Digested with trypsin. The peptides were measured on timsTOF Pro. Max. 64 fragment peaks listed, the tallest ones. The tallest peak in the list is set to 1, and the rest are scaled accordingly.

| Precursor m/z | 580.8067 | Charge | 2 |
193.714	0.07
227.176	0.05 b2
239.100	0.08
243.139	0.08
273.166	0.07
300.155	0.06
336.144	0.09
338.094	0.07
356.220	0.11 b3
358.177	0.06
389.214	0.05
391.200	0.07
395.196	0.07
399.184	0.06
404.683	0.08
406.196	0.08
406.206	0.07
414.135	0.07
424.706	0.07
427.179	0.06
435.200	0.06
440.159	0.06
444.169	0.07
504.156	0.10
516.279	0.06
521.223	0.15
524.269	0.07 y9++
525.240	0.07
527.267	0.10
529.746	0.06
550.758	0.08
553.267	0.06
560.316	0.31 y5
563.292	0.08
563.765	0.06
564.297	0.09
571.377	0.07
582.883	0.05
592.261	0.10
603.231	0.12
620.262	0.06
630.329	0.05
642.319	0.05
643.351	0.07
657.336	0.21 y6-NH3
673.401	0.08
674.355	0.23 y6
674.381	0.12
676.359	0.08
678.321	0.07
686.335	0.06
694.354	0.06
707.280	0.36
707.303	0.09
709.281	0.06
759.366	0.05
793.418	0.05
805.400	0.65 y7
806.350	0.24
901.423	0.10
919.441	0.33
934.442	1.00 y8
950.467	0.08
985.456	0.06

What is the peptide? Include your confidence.
LIEMNGQTVR
Probability: 0.99